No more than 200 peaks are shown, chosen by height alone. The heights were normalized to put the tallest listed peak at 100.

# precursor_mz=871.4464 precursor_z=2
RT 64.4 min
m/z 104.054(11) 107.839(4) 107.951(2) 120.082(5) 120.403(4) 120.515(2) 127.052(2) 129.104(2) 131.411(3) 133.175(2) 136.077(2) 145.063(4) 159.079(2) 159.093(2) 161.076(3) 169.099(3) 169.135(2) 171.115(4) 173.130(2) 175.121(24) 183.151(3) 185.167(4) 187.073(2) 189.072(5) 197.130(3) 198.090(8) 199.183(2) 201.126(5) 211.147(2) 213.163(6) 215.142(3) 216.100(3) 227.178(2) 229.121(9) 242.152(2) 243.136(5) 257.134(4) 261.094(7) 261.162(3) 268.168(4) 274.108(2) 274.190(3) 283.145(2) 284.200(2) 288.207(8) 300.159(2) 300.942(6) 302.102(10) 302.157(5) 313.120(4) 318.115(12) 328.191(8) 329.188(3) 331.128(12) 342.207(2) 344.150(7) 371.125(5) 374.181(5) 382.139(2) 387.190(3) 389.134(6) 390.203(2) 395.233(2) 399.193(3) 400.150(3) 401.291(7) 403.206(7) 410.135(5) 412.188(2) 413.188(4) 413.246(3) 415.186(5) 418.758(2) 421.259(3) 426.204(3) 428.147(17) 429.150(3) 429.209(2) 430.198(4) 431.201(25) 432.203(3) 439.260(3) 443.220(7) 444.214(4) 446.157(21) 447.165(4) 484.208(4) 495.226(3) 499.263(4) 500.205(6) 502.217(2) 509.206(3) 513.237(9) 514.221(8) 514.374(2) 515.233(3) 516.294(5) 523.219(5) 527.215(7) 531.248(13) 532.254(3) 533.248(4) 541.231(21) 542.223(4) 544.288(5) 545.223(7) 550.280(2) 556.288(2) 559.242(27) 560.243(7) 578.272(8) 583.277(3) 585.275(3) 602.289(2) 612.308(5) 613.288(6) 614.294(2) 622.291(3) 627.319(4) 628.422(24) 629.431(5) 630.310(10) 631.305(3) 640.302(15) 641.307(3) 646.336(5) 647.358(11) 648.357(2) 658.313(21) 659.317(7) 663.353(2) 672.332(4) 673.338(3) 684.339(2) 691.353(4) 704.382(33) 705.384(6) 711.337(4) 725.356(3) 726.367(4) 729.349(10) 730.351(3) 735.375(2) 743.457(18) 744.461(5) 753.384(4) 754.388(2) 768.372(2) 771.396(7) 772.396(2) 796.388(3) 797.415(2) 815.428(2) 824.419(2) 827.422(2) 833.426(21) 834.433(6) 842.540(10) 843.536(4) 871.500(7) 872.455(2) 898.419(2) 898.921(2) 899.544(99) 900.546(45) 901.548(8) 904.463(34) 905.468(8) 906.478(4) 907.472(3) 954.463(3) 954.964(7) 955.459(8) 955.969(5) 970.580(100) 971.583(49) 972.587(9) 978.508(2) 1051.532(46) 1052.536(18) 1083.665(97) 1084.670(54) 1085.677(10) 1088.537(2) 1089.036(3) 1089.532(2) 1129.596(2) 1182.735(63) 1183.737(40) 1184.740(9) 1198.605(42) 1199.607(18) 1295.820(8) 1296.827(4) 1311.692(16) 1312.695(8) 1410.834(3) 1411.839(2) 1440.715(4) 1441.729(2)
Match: IGMELFFAEGPEFVR (prob. 99%)
PTMs: none
Formula: C82H120N18O22S
Stretches of unproven order: I1-G2, P11-E12
Fragment ions:
m/z 175.121: y1
m/z 274.190: y2
m/z 421.259: y3
m/z 647.358: y5
m/z 704.382: y6
m/z 833.426: y7
m/z 904.463: y8
m/z 1051.532: y9
m/z 1198.605: y10
m/z 1311.692: y11
m/z 171.115: b2
m/z 302.157: b3
m/z 431.201: b4
m/z 544.288: b5
m/z 691.353: b6
m/z 413.188: b4-H2O
m/z 403.206: a4
m/z 516.294: a5
m/z 318.115: internal GME
m/z 374.181: internal MEL
m/z 495.226: internal FFAE
m/z 104.054: imm(M)
m/z 120.082: imm(F)
m/z 432.203: b4 M+1
m/z 648.357: y5 M+1
m/z 705.384: y6 M+1
m/z 834.433: y7 M+1
m/z 905.468: y8 M+1
m/z 906.478: y8 M+2
m/z 1052.536: y9 M+1
m/z 1199.607: y10 M+1
m/z 1312.695: y11 M+1
Probable co-eluting peptide: GSADDIVIAGVDNLLIR/2 at m/z 870.99, with b2 145.063, b3 216.100, y2 288.207, b4 331.128, y3 401.291, b5 446.157, y4 514.374, b6 559.242, y5 628.422, b7 658.313, b8 771.396, y8 899.544, y9 970.580, y10 1083.665, y11 1182.735, y12 1295.820

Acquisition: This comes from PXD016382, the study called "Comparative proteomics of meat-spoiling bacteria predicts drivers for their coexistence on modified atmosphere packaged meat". Conditions of this sample: material: bacterial cells; medium: meat simulation medium; time: exponential growth phase. Proteins were digested with trypsin. For these measurements the instrument was Q Exactive HF-X and fragmentation was done by HCD.